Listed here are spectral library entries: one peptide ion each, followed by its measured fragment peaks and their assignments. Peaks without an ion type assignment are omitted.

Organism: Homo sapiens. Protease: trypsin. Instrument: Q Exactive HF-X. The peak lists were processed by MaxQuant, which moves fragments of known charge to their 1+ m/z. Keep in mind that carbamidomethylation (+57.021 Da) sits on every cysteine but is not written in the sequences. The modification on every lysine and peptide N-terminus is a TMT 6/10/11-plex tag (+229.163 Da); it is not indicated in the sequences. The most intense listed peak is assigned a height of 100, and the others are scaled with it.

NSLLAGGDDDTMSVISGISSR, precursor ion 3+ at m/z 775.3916
104.053 18 immonium M
158.093 12 y1-NH3
175.119 30 y1
201.124 10 int SL
217.083 12 int DT
230.171 100 tag ion
258.146 10 int ISG
262.152 10 y2
332.157 16 y3-NH3
344.214 22 b1
345.105 12 int GGDD
349.184 24 y3
431.246 30 b2
516.336 13 a3
519.290 36 y5
544.331 72 b3
606.322 57 y6
657.416 94 b4
719.407 67 y7
728.453 69 b5
785.475 20 b6
818.476 22 y8
842.495 10 b7
905.508 54 y9
957.525 15 b8
1036.548 18 y10
1072.549 14 b9
1187.578 26 b10
1270.614 14 b11-H2O
1288.625 23 b11
Confidence: 0.99

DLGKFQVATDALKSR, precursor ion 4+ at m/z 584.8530
112.087 3 immonium R-NH3
120.081 12 immonium F
175.119 12 y1
230.171 31 tag ion
262.152 3 y2
345.198 11 b1
430.287 3 a2
458.282 4 b2
602.384 4 y3-NH3
803.532 64 y5
844.568 4 a4
872.563 13 b4
991.636 4 a5
1019.609 3 y7
1019.633 10 b5
1090.644 12 y8
1189.711 5 y9
1218.766 4 a7
1246.760 11 b7
1317.795 9 b8
1464.838 4 y11
1533.873 24 b10
1604.910 2 b11
1879.121 3 y13
1992.206 10 y14
2336.397 100 p
Confidence: 0.99